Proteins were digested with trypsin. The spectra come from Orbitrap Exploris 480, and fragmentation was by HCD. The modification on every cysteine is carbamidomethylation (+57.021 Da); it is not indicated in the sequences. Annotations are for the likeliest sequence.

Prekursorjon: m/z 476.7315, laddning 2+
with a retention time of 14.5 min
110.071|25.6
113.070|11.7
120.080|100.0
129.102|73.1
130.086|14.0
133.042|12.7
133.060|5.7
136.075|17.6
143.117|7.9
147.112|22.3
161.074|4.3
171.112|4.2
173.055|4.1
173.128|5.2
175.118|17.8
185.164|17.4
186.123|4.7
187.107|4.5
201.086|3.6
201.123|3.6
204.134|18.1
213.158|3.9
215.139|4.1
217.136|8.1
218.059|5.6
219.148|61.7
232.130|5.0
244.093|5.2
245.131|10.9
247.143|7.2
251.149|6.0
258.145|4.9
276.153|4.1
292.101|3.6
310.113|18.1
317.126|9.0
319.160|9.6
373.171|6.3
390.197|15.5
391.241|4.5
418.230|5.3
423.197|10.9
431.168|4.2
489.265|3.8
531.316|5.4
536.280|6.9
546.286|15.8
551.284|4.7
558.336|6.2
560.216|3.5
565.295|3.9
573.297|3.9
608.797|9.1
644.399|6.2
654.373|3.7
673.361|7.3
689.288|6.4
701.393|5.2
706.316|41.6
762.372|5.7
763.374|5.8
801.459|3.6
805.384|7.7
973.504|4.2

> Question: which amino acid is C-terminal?
Lysine, K.

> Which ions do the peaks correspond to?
{"120.080": "imm(F)", "129.102": "y1-H2O", "219.148": "a2", "706.316": "y6", "147.112": "y1", "546.286": "y5", "390.197": "y3", "130.086": "y1-NH3", "133.042": "imm(C(cam))", "317.126": "internal-VCG", "805.384": "y7", "247.143": "b2", "689.288": "y6-NH3", "373.171": "y3-NH3", "218.059": "internal-CG", "244.093": "internal-NE", "258.145": "y2-H2O", "431.168": "internal-CGVN", "276.153": "y2", "489.265": "y4"}

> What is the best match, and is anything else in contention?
{"FVCGVNEK": "99%"}

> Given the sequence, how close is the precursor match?
Calculated m/z 476.7315 implies an error of 0.0 ppm.

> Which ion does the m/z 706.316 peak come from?
m/z 706.316 represents y6, namely the last 6 residues (CGVNEK), charge 1+.